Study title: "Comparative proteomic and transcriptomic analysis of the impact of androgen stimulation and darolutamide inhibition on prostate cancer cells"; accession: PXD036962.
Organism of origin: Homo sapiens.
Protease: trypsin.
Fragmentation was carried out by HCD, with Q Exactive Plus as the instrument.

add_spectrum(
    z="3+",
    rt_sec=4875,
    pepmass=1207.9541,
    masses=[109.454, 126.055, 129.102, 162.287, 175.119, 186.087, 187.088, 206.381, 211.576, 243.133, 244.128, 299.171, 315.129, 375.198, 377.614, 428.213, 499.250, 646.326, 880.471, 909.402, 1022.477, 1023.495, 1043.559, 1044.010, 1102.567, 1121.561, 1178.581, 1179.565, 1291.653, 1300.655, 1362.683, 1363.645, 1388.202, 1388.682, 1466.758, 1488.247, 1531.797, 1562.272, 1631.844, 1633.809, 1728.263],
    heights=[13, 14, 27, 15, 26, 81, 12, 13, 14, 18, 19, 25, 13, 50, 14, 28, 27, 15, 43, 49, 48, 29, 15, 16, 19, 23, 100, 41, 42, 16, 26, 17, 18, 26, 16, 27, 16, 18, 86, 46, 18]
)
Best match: ANLEAFTVDKDITLTNDKPATAIGVIGNFTDAER picked at isotope +1
Estimated confidence: 0.70
Other candidates: ANLEAFTVDKDITLTN(deam)DKPATAIGVIGNFTDAER (0.15)
A deamidated peptide is hard to tell from a heavier isotope of the unmodified one.
Protein: Kinesin-1 heavy chain (KIF5B, P33176)
Organism: Homo sapiens
Neutral mass: 3620.840 Da (M+1 peak)
Fragment ions, taking the likeliest candidate:
- y1, 175.119
- y3, 375.198
- y8, 909.402
- y9, 1022.477
- y10, 1121.561
- y11, 1178.581
- y12, 1291.653
- y13, 1362.683
- y16, 1631.844
- y17(2+), 880.471
- y26(2+), 1388.202
- y28(2+), 1488.247
- b2, 186.087
- b3, 299.171
- b4, 428.213
- b5, 499.250
- b6, 646.326
- b14, 1531.797
- b12-17, 1300.655
- int(LE), 243.133
- int(DK), 244.128